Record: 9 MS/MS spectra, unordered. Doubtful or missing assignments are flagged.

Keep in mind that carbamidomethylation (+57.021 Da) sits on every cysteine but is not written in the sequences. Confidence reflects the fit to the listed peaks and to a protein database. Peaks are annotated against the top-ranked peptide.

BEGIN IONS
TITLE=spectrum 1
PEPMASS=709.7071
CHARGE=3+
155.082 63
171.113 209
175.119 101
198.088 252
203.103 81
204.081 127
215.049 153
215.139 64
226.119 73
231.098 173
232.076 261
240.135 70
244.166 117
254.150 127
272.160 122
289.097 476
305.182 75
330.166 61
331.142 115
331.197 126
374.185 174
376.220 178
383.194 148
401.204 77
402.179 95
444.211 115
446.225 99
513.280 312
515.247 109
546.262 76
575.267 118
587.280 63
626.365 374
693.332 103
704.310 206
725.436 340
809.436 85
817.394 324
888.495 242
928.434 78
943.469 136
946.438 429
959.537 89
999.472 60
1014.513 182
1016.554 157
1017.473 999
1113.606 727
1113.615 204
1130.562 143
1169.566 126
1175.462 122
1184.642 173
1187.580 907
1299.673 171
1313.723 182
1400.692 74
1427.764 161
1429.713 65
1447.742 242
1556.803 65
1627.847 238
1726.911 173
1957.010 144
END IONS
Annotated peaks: 171.11: b2, 226.12: int. APG, 244.17: a3, 254.15: b3-H2O, 272.16: b3, 305.18: y3, 330.17: int. TEV, 376.22: y4, 383.19: b4-H2O, 401.20: b4, 444.21: int. AEKD, 513.28: y5, 626.37: y6, 693.33: b14-NH3²⁺, 725.44: y7, 888.50: y8, 943.47: b9, 959.54: y9, 1014.51: b10, 1016.55: y10, 1113.61: y11, 1184.64: y12, 1299.67: y13, 1427.76: y14, 1556.80: y15, 1627.85: y16, 1726.91: y17, 1957.01: y19
Match: GLTEVAEKDAPGAYVLHAGTK
Estimated confidence: very high
Competing matches: none found
Mods: none; Backbone bonds with an ion: 17 of 20

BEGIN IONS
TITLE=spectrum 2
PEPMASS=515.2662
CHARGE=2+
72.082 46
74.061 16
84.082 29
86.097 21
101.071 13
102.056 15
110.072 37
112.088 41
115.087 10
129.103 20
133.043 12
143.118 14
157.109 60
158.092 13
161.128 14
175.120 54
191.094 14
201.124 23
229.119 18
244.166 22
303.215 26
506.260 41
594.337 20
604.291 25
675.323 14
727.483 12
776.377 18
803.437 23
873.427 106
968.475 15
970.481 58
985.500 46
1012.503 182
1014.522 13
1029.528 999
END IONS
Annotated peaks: 74.06: immonium T, 112.09: immonium R-NH3, 133.04: immonium C(cam), 157.11: y1-H2O, 158.09: y1-NH3, 175.12: y1, 506.26: precursor-H2O²⁺, 594.34: b6, 604.29: y5, 675.32: y6, 776.38: y7, 873.43: y8, 1029.53: precursor
Match: RPTAPACTR
Estimated confidence: high
Competing matches: none found
Mods: only the fixed ones; Backbone bonds with an ion: 6 of 8

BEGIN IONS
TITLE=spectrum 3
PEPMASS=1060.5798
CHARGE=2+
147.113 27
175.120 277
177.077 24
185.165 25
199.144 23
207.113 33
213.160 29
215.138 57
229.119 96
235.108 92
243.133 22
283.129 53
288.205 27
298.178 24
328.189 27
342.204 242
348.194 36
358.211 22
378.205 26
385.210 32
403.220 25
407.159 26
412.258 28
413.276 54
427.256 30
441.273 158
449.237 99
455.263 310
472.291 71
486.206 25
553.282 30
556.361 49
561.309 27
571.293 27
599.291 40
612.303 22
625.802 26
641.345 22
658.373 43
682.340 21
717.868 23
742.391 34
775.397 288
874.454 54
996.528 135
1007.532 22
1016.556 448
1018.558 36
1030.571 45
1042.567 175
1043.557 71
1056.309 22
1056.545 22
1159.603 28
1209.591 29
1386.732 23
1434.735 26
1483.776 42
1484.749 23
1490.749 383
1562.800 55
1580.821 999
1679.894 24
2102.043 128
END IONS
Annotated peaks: 147.11: y1, 229.12: b2, 342.20: b3, 413.28: a4, 441.27: b4, 571.29: y11-H2O²⁺, 742.39: y14²⁺, 1159.60: y11, 1386.73: y13, 1483.78: y14, 1562.80: y15-H2O, 1580.82: y15, 1679.89: y16
Match: VELVVPPNLGYGGTQHQLAK
Estimated confidence: high
Competing matches: none found
Mods: none; Backbone bonds with an ion: 8 of 19

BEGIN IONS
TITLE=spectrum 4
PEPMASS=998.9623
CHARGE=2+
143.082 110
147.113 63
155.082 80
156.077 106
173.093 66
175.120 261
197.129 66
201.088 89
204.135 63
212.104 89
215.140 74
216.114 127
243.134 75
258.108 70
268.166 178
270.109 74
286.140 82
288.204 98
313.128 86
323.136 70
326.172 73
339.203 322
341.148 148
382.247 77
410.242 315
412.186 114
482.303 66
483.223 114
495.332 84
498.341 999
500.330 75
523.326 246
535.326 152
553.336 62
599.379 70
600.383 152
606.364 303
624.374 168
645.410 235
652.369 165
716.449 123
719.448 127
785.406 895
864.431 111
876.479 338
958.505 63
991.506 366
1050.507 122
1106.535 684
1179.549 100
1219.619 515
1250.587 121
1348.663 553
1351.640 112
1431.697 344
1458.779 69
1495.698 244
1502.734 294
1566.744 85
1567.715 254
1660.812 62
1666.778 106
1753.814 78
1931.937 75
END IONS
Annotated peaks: 143.08: b2, 155.08: int. TA-H2O, 173.09: int. TA, 175.12: y1, 201.09: int. AE, 215.14: int. EL-CO, 243.13: int. EL, 258.11: int. AEG, 288.20: y2, 412.19: b5-H2O, 483.22: b6-H2O, 498.34: y4, 645.41: y5, 716.45: y6, 876.48: y7, 991.51: y8, 1106.54: y9, 1219.62: y10, 1348.66: y11, 1431.70: y12-CH4SO, 1495.70: y12, 1502.73: y13-CH4SO, 1566.74: y13, 1660.81: y15-CH4SO
Match: AAEGTAM[Oxidation]ELDDCAFPLLR picked at isotope +1
Estimated confidence: high
Competing matches: none found
Mods: oxidation on M7; Backbone bonds with an ion: 13 of 17

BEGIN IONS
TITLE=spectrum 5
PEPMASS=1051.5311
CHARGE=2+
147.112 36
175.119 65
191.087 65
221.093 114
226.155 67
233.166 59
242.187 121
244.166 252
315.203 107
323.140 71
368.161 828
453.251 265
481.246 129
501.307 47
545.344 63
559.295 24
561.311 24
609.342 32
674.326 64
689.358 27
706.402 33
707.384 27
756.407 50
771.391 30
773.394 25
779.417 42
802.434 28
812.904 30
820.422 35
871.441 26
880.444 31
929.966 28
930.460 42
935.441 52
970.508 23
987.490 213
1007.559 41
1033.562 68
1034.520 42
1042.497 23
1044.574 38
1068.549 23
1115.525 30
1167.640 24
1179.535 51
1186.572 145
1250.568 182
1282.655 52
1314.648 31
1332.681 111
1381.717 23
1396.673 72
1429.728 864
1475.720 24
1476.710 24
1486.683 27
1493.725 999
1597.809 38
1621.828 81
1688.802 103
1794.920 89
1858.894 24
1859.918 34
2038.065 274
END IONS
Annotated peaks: 147.11: y1, 221.09: b2, 226.16: y2-H2O, 242.19: int. IK, 244.17: y2, 315.20: y3, 368.16: b3, 453.25: a4, 481.25: b4, 561.31: y5, 609.34: b5, 674.33: int. PPQHVD, 689.36: b6-NH3, 706.40: b6, 756.41: y7-CH4SO, 771.39: b13²⁺, 820.42: y7, 871.44: y8-CH4SO, 929.97: b16²⁺, 930.46: b16²⁺+i, 935.44: y8, 970.51: y9-CH4SO, 1034.52: y9, 1068.55: b9, 1167.64: b10, 1282.66: b11, 1332.68: y12-CH4SO, 1381.72: b12, 1396.67: y12, 1429.73: y13-CH4SO, 1475.72: y13-H2O, 1476.71: y13-NH3, 1493.73: y13, 1621.83: y14, 1688.80: b14, 1858.89: b16
Match: YGFIKPPQHVDVCM[Oxidation]VAPK
Estimated confidence: very high
Competing matches: none found
Mods: oxidation on M14; Backbone bonds with an ion: 14 of 17

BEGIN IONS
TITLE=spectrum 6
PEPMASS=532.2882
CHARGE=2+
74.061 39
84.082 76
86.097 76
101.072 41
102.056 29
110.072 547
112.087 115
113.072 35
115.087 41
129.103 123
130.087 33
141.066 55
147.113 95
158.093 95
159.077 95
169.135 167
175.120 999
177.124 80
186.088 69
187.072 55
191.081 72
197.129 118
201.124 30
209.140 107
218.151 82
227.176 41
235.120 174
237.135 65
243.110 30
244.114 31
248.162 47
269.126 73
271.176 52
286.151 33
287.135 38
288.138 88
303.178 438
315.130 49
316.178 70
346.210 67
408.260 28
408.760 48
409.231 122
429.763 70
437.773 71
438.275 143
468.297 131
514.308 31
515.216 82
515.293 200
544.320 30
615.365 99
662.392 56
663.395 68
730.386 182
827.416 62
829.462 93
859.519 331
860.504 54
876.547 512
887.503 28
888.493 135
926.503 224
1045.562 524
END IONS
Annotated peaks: 101.07: immonium Q, 110.07: immonium H, 112.09: immonium R-NH3, 158.09: y1-NH3, 175.12: y1, 235.12: b2, 316.18: b3-H2O, 544.32: y5, 615.37: y6, 730.39: y7, 829.46: y8, 926.50: y9
Match: HPVDAAVQAR
Estimated confidence: very high
Competing matches: none found
Mods: none; Backbone bonds with an ion: 6 of 9

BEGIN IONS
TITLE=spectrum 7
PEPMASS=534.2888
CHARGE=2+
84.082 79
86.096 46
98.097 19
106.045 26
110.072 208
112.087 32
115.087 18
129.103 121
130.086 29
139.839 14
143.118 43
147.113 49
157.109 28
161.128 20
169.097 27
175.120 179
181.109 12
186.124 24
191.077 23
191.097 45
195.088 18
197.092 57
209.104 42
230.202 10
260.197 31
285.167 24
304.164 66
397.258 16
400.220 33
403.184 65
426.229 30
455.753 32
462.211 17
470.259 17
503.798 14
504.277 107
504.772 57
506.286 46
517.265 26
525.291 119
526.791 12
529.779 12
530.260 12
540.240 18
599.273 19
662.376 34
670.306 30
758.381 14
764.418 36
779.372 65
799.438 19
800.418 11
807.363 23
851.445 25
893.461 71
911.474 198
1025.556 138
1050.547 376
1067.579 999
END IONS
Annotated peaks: 112.09: immonium R-NH3, 157.11: y1-H2O, 175.12: y1, 285.17: b3, 304.16: y2, 470.26: y7²⁺, 525.29: precursor-H2O²⁺, 530.26: y4, 764.42: b7, 893.46: b8, 1067.58: precursor
Match: AGRPRPEER
Estimated confidence: high
Competing matches: none found
Mods: none; Backbone bonds with an ion: 5 of 8

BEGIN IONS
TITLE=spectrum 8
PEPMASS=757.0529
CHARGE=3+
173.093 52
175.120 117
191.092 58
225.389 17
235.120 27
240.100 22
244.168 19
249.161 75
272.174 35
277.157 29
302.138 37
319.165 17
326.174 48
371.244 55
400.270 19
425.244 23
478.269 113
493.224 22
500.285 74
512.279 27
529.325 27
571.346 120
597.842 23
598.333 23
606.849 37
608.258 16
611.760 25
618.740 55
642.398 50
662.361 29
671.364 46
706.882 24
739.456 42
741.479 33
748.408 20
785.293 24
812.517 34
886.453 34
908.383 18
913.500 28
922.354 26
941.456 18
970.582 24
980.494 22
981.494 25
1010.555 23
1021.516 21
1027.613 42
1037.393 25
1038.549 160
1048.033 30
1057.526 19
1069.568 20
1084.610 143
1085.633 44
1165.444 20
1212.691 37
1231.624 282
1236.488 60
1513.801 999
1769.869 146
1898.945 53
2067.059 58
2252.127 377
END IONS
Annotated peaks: 175.12: y1, 326.17: int. EPV, 371.24: y3, 500.29: y4, 941.46: b16-NH3²⁺, 980.49: y8-NH3, 981.49: y8-NH3+i, 1021.52: b9-NH3, 1038.55: b9, 1048.03: b18²⁺, 1231.62: y10, 1769.87: b15, 1898.95: b16
Match: RQQAQVPTEPHPERDEPVR
Estimated confidence: low
Competing matches: none found

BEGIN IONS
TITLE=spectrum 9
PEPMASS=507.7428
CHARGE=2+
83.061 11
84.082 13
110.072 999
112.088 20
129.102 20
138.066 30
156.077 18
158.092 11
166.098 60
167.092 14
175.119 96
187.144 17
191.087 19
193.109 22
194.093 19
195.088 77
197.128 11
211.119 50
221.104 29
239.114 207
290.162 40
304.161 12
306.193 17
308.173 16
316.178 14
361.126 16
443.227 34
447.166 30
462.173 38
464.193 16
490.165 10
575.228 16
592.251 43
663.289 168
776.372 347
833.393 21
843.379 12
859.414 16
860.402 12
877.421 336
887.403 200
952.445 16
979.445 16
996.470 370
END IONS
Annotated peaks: 110.07: immonium H, 112.09: immonium R-NH3, 158.09: y1-NH3, 175.12: y1, 211.12: a2, 221.10: b2-H2O, 239.11: b2, 304.16: y2, 447.17: y3-NH3, 464.19: y3, 575.23: y4-NH3, 592.25: y4, 663.29: y5, 776.37: y6, 859.41: y7-H2O, 860.40: y7-NH3, 877.42: y7
Match: HTLAQCER
Estimated confidence: very high
Competing matches: none found
Mods: only the fixed ones; Backbone bonds with an ion: 7 of 7

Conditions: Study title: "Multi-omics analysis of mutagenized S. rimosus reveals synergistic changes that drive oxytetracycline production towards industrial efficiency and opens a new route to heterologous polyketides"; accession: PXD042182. Species of origin: Streptomyces rimosus subsp. rimosus. Digestion was done with trypsin. What were the spectra measured on? Q Exactive HF. The software merged each recognised isotope cluster into one peak at charge 1.